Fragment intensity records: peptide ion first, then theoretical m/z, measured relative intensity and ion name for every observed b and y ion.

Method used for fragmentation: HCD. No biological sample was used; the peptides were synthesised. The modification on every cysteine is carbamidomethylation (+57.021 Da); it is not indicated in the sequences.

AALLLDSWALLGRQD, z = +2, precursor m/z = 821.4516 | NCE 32
134.0448 | 1% = y1
143.0815 | 8% = b2
256.1656 | 100% = b3
262.1034 | 4% = y2
369.2496 | 43% = b4
418.2045 | 11% = y3
475.2259 | 69% = y4
482.3337 | 7% = b5
588.3100 | 36% = y5
597.3607 | 3% = b6
684.3926 | 4% = b7
701.3940 | 33% = y6
772.4312 | 48% = y7
870.4720 | 3% = b8
941.5091 | 6% = b9
958.5105 | 26% = y8
1045.5425 | 45% = y9
1054.5931 | 1% = b10
1160.5695 | 67% = y10
1167.6772 | 1% = b11
1273.6536 | 50% = y11
1380.7998 | 4% = b13
1386.7375 | 15% = y12
1499.8217 | 2% = y13

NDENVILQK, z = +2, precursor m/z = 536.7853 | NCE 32
147.1128 | 42% = y1
230.0771 | 81% = b2
275.1714 | 47% = y2
357.7291 | 1% = y6(2+)
359.1198 | 36% = b3
388.2554 | 100% = y3
473.1627 | 18% = b4
479.7638 | 1% = y8(2+)
501.3395 | 87% = y4
572.2311 | 24% = b5
600.4079 | 33% = y5
685.3151 | 4% = b6
714.4509 | 69% = y6
798.3992 | 1% = b7
843.4935 | 61% = y7
958.5204 | 23% = y8

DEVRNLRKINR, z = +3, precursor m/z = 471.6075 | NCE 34
175.1190 | 100% = y1
245.0768 | 17% = b2
265.6741 | 3% = y4(2+)
289.1619 | 5% = y2
343.7246 | 3% = y5(2+)
364.1903 | 2% = b6(2+)
400.2667 | 3% = y6(2+)
402.2459 | 11% = y3
442.2408 | 13% = b7(2+)
457.2881 | 20% = y7(2+)
530.3409 | 16% = y4
619.8518 | 17% = b10(2+)
649.3942 | 10% = y10(2+)

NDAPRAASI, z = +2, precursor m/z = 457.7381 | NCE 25
132.1019 | 15% = y1
219.1339 | 17% = y2
230.0771 | 55% = b2
290.1711 | 1% = y3
301.1143 | 27% = b3
307.6847 | 7% = y6(2+)
343.2032 | 3% = y7(2+)
348.6748 | 1% = b7(2+)
392.1908 | 3% = b8(2+)
517.3093 | 3% = y5
614.3621 | 100% = y6
625.3052 | 2% = b6
685.3992 | 52% = y7
696.3423 | 14% = b7
783.3744 | 17% = b8
800.4261 | 12% = y8

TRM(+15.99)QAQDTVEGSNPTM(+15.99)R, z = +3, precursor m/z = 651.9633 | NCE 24
175.1190 | 4% = y1
258.1561 | 3% = b2
260.6310 | 12% = y4(2+)
302.6472 | 2% = b5(2+)
317.6525 | 5% = y5(2+)
322.1544 | 2% = y2
361.1685 | 3% = y6(2+)
366.6765 | 6% = b6(2+)
389.6793 | 6% = y7(2+)
405.1915 | 2% = b3
423.2020 | 4% = y3
424.1900 | 13% = b7(2+)
454.2005 | 17% = y8(2+)
474.7138 | 68% = b8(2+)
503.7347 | 8% = y9(2+)
520.2548 | 71% = y4
524.2480 | 33% = b9(2+)
533.2501 | 5% = b4
554.2586 | 2% = y10(2+)
588.7693 | 34% = b10(2+)
604.2872 | 13% = b5
611.7720 | 2% = y11(2+)
617.2800 | 17% = b11(2+)
634.2977 | 25% = y5
660.7961 | 9% = b12(2+)
717.8175 | 10% = b13(2+)
721.3298 | 21% = y6
732.3458 | 16% = b6
766.3439 | 1% = b14(2+)
778.3512 | 79% = y7
847.3727 | 14% = b7
890.3854 | 12% = b16(2+)
907.3938 | 100% = y8
948.4203 | 30% = b8
1006.4622 | 14% = y9
1047.4888 | 26% = b9
1107.5099 | 3% = y10
1176.5314 | 9% = b10
1222.5369 | 3% = y11
1233.5529 | 2% = b11
1320.5848 | 2% = b12
1434.6278 | 3% = b13

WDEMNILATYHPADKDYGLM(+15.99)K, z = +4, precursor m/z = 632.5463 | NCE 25
147.1128 | 4% = y1
147.5777 | 1% = y2(2+)
294.1482 | 2% = y2
302.1135 | 16% = b2
371.6756 | 2% = y6(2+)
430.8764 | 2% = y11(3+)
431.1561 | 8% = b3
435.7231 | 3% = y7(2+)
464.2537 | 4% = y4
485.2309 | 2% = y12(3+)
518.9134 | 5% = y13(3+)
542.5925 | 11% = y14(3+)
562.1966 | 5% = b4
577.2816 | 17% = y10(2+)
580.2872 | 18% = y15(3+)
617.9818 | 3% = y16(3+)
627.3171 | 12% = y5
645.8110 | 14% = y11(2+)
655.9962 | 3% = y17(3+)
676.2396 | 18% = b5
699.6763 | 6% = y18(3+)
727.3427 | 13% = y12(2+)
742.3440 | 3% = y6
742.6905 | 4% = y19(3+)
777.8665 | 35% = y13(2+)
781.0328 | 8% = y20(3+)
789.3236 | 22% = b6
813.3851 | 100% = y14(2+)
869.9271 | 56% = y15(2+)
870.4390 | 46% = y7
926.4691 | 6% = y16(2+)
983.4906 | 8% = y17(2+)
1049.0109 | 2% = y18(2+)
1153.5558 | 6% = y10

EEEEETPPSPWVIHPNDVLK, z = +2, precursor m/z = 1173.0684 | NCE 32
147.1128 | 5% = y1
259.0925 | 33% = b2
260.1969 | 7% = y2
359.2653 | 6% = y3
388.1351 | 22% = b3
474.2922 | 2% = y4
517.1777 | 10% = b4
588.3351 | 5% = y5
646.2202 | 7% = b5
659.3693 | 6% = y11(2+)
685.3879 | 51% = y6
702.8853 | 3% = y12(2+)
747.2679 | 9% = b6
751.4117 | 5% = y13(2+)
799.9381 | 100% = y14(2+)
822.4468 | 24% = y7
844.3207 | 1% = b7
850.4620 | 5% = y15(2+)
935.5309 | 13% = y8
979.5045 | 1% = y17(2+)
1028.4055 | 2% = b9
1034.5994 | 7% = y9
1220.6786 | 3% = y10
1317.7313 | 25% = y11
1404.7634 | 9% = y12
1501.8162 | 17% = y13
1598.8689 | 60% = y14
1660.7489 | 2% = b14
1699.9166 | 6% = y15

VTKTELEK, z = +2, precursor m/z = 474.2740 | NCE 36
147.1128 | 63% = y1
276.1554 | 19% = y2
389.2395 | 15% = y3
518.2820 | 28% = y4
619.3297 | 100% = y5
747.4247 | 30% = y6
848.4724 | 26% = y7